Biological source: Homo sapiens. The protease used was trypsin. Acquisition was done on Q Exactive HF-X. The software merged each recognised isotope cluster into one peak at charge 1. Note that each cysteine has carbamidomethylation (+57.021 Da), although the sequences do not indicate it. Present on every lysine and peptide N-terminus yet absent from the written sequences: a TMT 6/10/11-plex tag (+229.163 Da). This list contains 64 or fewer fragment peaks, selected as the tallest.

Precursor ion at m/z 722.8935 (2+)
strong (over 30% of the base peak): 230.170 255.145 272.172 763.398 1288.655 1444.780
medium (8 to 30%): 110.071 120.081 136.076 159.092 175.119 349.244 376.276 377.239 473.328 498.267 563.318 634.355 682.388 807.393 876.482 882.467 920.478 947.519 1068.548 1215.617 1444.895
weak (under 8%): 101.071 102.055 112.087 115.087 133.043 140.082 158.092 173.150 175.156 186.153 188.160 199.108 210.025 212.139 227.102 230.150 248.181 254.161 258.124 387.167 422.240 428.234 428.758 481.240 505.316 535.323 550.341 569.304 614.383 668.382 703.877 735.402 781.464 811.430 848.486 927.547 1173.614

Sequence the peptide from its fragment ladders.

Given a precursor m/z of 722.8935 and a charge of 2+, the neutral mass equals 1443.772 Da.

y ladder, read from the C-terminal end, beginning with water plus a proton (19.018):
y1 175.119: +156.101 = R
y2 272.172: +97.053 = P
y4 498.267: +226.095 = possibly E + P
y5 569.304: +71.037 = A
y6 682.388: +113.084 = L/I
y7 811.430: +129.042 = E
y8 882.467: +71.037 = A
y9 1068.548: +186.081 = W
The last y ion falls 376.23 short of MH+, which corresponds to F with the terminal +229.16

b ions: N-terminus first, starting mass one proton (1.007):
b1 377.239: +376.232 = F with the terminal +229.16
b2 563.318: +186.079 = W
b3 634.355: +71.037 = A
b4 763.398: +129.043 = E
b5 876.482: +113.084 = L/I
b6 947.519: +71.037 = A
b8 1173.614: +226.095 = possibly E + P
Between the last b ion and the whole peptide (MH+ - H2O): 253.16 = possibly P + R

Together the steps give FWAELA<gap 226.095>PR, with each open stretch written as its mass. L stands for leucine or isoleucine, which have the same mass.

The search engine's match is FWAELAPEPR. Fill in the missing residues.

226.095: PE, 226.095 by calculation
Calculated mass 1443.771 Da; observed 1443.772 Da.

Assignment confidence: 99%
Peak annotations: imm(E) 102.06, imm(R-NH3) 112.09, imm(F) 120.08, y1-NH3 158.09, imm(W) 159.09, y1 175.12, internal PE-CO 199.11, internal PE 227.10, cleaved tag 230.17, y2-H2O 254.16, y2-NH3 255.15, internal WA 258.12, y2 272.17, a1 349.24, b1 377.24, internal WAE 387.17, y4-NH3 481.24, y4 498.27, a2 535.32, b2 563.32, y5 569.30, b3 634.36, y6 682.39, a4 735.40, b4 763.40, y7 811.43, a5 848.49, b5 876.48, y8 882.47, b6 947.52, y9 1068.55, b8 1173.61, precursor 1444.78